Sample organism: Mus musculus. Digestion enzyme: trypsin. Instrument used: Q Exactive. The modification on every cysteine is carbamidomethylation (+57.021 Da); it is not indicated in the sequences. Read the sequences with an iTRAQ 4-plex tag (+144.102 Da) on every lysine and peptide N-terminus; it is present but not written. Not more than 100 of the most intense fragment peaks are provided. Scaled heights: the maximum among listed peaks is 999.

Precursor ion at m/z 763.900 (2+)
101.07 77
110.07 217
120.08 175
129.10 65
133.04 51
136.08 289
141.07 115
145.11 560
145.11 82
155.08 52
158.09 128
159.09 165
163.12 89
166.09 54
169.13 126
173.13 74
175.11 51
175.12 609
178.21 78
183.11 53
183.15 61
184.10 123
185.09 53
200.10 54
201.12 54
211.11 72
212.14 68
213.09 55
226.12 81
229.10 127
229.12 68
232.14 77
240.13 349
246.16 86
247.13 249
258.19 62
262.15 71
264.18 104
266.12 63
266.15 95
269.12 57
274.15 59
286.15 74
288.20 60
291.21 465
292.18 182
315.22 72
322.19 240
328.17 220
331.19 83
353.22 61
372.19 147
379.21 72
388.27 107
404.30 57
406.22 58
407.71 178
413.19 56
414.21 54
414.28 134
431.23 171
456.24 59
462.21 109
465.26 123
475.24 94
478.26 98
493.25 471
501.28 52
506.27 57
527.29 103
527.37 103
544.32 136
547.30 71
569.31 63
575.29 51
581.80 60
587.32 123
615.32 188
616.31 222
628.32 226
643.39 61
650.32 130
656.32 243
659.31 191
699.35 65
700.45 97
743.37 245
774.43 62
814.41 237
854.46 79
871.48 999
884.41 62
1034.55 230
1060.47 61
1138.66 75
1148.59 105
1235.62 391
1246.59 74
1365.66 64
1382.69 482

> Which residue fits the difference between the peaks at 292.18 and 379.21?
Taking the difference yields 87.03, in agreement with serine (S), residue mass 87.03.

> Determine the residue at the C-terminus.
Arginine, written R.

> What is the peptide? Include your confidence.
FSNYPMVLGAQR (confident)

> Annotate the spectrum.
101.07: Imm-Q | 120.08: Imm-F | 136.08: Imm-Y | 145.11: tag ion | 158.09: y1-NH3 | 175.12: y1 | 264.18: a1 | 286.15: y2-NH3 | 292.18: b1 | 328.17: int(PMV) | 379.21: b2 | 414.21: y4-NH3 | 431.23: y4 | 465.26: a3 | 475.24: b3-H2O | 493.25: b3 | 527.29: y5-NH3 | 544.32: y5 | 569.31: int(PMVLGA) | 628.32: a4 | 643.39: y6 | 656.32: b4 | 774.43: y7 | 854.46: y8-NH3 | 871.48: y8 | 884.41: b6 | 1034.55: y9 | 1148.59: y10 | 1235.62: y11

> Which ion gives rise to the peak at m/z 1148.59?
The ion y10 accounts for m/z 1148.59: the last 10 residues (NYPMVLGAQR), charge 1+.

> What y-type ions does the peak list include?
y1, y4, y5, y6, y7, y8, y9, y10 and y11.

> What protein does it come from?
E3 ubiquitin-protein ligase TRIM21 (Trim21, Q62191), residues 329 to 340.

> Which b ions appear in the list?
b1, b2, b3, b4 and b6.